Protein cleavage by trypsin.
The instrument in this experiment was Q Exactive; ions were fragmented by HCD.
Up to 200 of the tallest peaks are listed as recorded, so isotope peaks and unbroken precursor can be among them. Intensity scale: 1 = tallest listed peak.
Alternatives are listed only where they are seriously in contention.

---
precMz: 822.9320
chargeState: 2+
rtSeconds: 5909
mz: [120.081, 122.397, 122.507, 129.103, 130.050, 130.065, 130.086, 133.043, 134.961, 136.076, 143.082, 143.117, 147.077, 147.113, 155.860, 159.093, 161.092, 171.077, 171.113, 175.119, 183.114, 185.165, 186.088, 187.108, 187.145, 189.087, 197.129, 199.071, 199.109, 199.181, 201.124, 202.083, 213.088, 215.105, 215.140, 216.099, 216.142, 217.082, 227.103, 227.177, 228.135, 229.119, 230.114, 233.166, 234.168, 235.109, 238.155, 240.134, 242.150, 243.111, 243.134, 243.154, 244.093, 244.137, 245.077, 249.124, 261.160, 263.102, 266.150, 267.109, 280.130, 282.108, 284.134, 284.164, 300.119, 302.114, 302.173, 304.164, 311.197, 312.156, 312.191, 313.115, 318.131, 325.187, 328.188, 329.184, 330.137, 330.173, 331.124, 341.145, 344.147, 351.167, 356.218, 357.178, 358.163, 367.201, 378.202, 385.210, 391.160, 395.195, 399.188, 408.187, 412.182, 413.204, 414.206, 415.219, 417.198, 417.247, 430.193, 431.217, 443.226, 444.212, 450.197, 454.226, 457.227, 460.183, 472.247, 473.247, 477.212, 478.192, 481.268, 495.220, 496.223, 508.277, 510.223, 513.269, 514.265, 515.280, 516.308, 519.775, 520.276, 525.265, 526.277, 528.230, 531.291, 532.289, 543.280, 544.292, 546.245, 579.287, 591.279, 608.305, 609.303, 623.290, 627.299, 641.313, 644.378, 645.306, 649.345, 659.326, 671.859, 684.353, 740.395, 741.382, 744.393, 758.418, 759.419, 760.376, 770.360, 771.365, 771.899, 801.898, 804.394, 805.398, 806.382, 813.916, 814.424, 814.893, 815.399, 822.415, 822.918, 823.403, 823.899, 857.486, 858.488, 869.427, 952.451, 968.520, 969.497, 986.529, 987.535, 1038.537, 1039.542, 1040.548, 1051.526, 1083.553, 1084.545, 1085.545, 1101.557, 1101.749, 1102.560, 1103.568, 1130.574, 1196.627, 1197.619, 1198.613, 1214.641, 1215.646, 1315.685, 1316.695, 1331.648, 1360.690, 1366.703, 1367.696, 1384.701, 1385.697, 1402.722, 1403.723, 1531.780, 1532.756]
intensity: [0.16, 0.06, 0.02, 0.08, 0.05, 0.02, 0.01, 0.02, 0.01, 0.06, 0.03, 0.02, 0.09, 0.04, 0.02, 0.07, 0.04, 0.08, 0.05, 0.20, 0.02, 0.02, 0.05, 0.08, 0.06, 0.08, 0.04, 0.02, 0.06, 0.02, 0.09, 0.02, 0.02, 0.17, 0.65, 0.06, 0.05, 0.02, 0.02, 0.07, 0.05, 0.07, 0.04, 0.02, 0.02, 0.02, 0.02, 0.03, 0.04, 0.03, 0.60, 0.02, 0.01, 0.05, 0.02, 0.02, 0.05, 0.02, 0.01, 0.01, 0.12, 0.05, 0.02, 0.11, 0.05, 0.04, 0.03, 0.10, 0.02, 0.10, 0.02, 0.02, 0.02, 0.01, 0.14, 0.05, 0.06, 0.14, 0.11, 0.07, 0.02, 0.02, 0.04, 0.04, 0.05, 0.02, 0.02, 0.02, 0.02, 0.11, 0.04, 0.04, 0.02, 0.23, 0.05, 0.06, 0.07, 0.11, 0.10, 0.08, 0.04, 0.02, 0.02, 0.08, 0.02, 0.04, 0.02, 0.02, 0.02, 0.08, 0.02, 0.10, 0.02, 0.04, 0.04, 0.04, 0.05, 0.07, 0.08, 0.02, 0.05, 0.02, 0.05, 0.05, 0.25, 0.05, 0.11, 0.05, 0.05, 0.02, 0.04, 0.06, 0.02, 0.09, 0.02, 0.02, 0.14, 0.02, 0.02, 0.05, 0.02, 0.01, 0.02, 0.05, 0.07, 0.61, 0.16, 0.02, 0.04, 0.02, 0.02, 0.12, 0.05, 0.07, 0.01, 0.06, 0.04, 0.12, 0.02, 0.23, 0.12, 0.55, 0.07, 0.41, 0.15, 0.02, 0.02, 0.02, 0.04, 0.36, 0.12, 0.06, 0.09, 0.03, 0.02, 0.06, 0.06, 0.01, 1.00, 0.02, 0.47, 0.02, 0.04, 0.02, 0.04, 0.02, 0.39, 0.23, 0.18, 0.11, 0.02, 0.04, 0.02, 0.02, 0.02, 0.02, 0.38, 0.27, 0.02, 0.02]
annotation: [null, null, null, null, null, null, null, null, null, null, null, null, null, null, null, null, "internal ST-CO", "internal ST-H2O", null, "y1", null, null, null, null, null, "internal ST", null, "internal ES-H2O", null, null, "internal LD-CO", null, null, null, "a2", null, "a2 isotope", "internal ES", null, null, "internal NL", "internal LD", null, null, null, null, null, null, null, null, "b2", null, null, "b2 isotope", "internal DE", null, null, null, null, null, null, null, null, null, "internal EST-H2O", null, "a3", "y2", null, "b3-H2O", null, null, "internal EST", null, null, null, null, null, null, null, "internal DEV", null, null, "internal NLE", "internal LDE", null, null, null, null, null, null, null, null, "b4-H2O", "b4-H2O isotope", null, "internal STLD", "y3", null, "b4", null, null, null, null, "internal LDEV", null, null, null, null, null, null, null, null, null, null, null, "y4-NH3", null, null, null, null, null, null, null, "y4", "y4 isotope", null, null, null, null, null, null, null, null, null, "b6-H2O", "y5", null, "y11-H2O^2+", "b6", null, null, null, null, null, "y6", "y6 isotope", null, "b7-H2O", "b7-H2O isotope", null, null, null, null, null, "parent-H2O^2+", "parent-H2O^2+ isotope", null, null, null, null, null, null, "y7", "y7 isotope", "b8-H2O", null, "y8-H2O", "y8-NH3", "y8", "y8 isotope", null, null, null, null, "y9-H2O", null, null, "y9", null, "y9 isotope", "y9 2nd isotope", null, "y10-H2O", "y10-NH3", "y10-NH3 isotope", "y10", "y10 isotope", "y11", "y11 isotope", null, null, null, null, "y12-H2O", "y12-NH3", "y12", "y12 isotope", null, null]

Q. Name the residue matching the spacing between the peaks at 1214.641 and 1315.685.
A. For a gap of 101.044, the match is threonine (T), with residue mass 101.048.

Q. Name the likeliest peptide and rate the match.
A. LESTLDEVNLNLER, 0.99

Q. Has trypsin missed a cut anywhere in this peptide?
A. Zero missed sites.

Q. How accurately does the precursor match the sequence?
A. With a calculated m/z of 822.9256, the error comes to +7.8 ppm.

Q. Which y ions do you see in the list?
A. y1, y2, y3, y4, y5, y6, y7, y8, y9, y10, y11 and y12.

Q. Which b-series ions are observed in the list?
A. b2, b4 and b6.